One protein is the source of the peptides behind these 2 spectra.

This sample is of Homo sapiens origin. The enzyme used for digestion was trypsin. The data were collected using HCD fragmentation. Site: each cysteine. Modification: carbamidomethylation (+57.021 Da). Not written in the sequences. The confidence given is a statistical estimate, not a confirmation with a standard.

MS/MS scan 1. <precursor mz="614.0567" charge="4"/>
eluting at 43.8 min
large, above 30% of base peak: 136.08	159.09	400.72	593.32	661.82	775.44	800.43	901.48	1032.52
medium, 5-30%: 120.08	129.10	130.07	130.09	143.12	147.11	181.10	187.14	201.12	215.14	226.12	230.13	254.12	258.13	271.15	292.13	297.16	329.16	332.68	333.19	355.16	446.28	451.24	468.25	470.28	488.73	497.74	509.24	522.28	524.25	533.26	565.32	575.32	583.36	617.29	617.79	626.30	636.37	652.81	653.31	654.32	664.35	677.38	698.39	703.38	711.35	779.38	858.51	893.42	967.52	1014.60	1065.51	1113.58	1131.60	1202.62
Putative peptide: NRPPGAADNTAWAVMTPQELWK
Match confidence: confident, 99%
Peak annotations:
m/z 147.11: y1
m/z 333.19: y2
m/z 446.28: y3
m/z 575.32: y4
m/z 703.38: y5
m/z 800.43: y6
m/z 400.72: y6^2+
m/z 901.48: y7
m/z 451.24: y7^2+
m/z 1032.52: y8
m/z 1202.62: y10
m/z 271.15: b2
m/z 522.28: b5
m/z 593.32: b6
m/z 297.16: b6^2+
m/z 664.35: b7
m/z 332.68: b7^2+
m/z 779.38: b8
m/z 893.42: b9
m/z 497.74: b10^2+
m/z 1065.51: b11
m/z 533.26: b11^2+
m/z 626.30: b12^2+
m/z 661.82: b13^2+
m/z 711.35: b14^2+
m/z 129.10: y1-H2O
m/z 130.09: y1-NH3
m/z 1113.58: y9-H2O
m/z 254.12: b2-NH3
m/z 488.73: b10-H2O^2+
m/z 524.25: b11-H2O^2+
m/z 617.29: b12-H2O^2+
m/z 617.79: b12-NH3^2+
m/z 652.81: b13-H2O^2+
m/z 653.31: b13-NH3^2+
m/z 565.32: a6
m/z 226.12: PQ internal
m/z 230.13: AW-CO internal
m/z 258.13: AW internal
m/z 329.16: AWA internal
m/z 355.16: PQE internal
m/z 468.25: PQEL internal
m/z 654.32: PQELW internal
m/z 159.09: imm. W

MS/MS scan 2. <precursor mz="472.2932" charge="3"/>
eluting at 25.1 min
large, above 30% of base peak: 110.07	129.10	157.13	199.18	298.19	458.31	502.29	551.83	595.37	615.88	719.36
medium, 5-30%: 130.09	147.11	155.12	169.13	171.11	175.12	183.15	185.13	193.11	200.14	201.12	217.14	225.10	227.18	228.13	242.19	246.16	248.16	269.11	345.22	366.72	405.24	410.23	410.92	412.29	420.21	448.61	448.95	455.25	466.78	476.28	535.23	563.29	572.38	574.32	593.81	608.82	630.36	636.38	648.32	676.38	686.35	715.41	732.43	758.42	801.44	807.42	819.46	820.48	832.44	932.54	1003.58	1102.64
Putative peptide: ALKVALSHHLVAR
Match confidence: confident, 99%
Peak annotations:
m/z 175.12: y1
m/z 246.16: y2
m/z 345.22: y3
m/z 458.31: y4
m/z 595.37: y5
m/z 298.19: y5^2+
m/z 732.43: y6
m/z 366.72: y6^2+
m/z 819.46: y7
m/z 410.23: y7^2+
m/z 932.54: y8
m/z 466.78: y8^2+
m/z 1003.58: y9
m/z 502.29: y9^2+
m/z 1102.64: y10
m/z 551.83: y10^2+
m/z 615.88: y11^2+
m/z 410.92: y11^3+
m/z 448.61: y12^3+
m/z 185.13: b2
m/z 412.29: b4
m/z 715.41: y6-NH3
m/z 801.44: y7-H2O
m/z 157.13: a2
m/z 171.11: VA internal
m/z 201.12: LS internal
m/z 225.10: SH internal
m/z 242.19: LK internal
m/z 110.07: imm. H
m/z 448.95: y12^3+ M+1

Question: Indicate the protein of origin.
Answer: Clustered mitochondria protein homolog (CLUH, O75153).

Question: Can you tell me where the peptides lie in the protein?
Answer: NRPPGAADNTAWAVMTPQELWK (875-896), ALKVALSHHLVAR (1142-1154).

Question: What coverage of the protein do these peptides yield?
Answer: Covered residues: 35/1309 (3%).